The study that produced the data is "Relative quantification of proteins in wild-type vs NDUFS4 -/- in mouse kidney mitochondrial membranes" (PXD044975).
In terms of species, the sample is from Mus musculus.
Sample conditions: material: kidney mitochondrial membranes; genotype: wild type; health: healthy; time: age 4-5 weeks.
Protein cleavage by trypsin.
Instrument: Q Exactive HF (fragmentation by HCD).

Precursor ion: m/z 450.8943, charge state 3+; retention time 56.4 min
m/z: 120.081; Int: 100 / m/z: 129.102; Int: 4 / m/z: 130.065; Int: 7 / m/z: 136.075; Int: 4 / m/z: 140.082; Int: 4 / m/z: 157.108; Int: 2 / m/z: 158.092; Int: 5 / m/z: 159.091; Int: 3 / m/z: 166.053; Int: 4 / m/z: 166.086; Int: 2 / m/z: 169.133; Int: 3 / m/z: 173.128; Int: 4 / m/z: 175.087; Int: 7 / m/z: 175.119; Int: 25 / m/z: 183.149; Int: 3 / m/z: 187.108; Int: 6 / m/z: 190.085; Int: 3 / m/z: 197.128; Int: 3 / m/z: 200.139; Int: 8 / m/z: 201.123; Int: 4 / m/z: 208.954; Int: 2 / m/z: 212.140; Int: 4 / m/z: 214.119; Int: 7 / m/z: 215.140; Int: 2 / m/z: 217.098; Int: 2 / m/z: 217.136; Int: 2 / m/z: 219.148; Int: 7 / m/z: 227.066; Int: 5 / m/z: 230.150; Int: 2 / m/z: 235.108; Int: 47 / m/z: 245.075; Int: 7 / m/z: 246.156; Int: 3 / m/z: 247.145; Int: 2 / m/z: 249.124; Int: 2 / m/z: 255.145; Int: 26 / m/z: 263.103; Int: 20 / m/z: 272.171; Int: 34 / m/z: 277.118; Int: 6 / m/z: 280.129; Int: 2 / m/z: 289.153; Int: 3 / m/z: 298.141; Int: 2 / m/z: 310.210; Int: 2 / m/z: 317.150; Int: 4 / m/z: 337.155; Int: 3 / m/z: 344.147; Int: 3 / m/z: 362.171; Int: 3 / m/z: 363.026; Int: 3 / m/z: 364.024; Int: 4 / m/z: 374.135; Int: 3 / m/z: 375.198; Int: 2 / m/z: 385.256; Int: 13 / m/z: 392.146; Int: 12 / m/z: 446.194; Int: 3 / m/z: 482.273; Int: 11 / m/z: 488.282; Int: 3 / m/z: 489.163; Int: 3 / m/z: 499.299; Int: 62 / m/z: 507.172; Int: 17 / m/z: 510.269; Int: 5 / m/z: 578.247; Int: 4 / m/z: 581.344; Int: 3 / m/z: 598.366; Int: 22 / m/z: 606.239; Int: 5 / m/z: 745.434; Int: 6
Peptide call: DFEDVFVNIPR
Confidence: almost certain
Modified residues: none; Elemental formula: C62H91N15O19; Matched intensity: 79%; Bonds covered: 9 of 10; Taxon: Mus musculus; Neutral mass: 1349.661 Da; Termini: one end was not made by the enzyme
Ion assignments:
120.081	F immonium
157.108	y1-H2O
158.092	y1-NH3
175.119	y1
214.119	int. VN
219.148	int. VF-CO
227.066	int. ED-H2O
235.108	a2
245.075	int. ED
247.145	int. VF
249.124	int. FE-CO
255.145	y2-NH3
263.103	b2
272.171	y2
277.118	int. FE
344.147	int. EDV
362.171	int. DVF
374.135	b3-H2O
385.256	y3
392.146	b3
482.273	y4-NH3
489.163	b4-H2O
499.299	y4
507.172	b4
578.247	a5
581.344	y5-NH3
598.366	y5
606.239	b5
745.434	y6